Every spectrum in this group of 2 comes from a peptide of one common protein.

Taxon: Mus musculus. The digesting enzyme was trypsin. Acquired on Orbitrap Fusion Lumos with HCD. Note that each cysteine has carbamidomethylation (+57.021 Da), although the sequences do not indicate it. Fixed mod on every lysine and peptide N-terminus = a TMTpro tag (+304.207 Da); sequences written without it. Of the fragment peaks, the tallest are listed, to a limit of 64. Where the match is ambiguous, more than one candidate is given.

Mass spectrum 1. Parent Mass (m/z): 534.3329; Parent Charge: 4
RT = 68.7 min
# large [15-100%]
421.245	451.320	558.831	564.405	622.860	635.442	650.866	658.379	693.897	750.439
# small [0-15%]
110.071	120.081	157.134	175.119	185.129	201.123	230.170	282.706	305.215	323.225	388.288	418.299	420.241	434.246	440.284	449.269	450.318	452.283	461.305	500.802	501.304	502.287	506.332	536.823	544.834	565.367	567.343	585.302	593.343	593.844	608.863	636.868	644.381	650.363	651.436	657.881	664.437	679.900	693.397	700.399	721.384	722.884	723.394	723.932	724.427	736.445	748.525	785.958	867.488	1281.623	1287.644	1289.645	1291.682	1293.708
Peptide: SINRPMLQAAIALK (prob. 98%)
Assigned peaks:
451.320: y1
564.405: y2
282.706: y2++
635.442: y3
748.525: y4
502.287: b6++
558.831: b7++
622.860: b8++
658.379: b9++
693.897: b10++
750.439: b11++
785.958: b12++
157.134: int AI-CO
185.129: int AI
305.215: cleaved tag

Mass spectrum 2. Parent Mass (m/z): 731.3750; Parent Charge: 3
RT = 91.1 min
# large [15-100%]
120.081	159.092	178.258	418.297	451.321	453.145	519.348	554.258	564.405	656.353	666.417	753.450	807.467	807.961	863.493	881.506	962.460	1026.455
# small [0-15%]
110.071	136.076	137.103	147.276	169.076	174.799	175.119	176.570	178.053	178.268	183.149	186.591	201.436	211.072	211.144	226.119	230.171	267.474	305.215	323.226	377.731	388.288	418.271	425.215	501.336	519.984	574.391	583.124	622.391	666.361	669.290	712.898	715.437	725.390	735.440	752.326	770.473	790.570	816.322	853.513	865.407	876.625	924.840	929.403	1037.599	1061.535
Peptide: ITFSQWVPLM(ox)DESYR (prob. 99%)
Assigned peaks:
175.119: y1
425.215: y3
554.258: y4
669.290: y5
816.322: y6
929.403: y7
1026.455: y8
418.297: b1
519.348: b2
666.417: b3
753.450: b4
881.506: b5
752.326: y6-CH4SO
865.407: y7-CH4SO
962.460: y8-CH4SO
1061.535: y9-CH4SO
501.336: b2-H2O
735.440: b4-H2O
863.493: b5-H2O
853.513: a5
183.149: int PL-CO
211.144: int PL
120.081: imm F
136.076: imm Y
159.092: imm W
305.215: cleaved tag

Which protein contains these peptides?
Bifunctional epoxide hydrolase 2 (Ephx2, P34914).

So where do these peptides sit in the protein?
ITFSQWVPLMDESYR (58-72), SINRPMLQAAIALK (100-113).

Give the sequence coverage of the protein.
29 of its 554 residues (5%).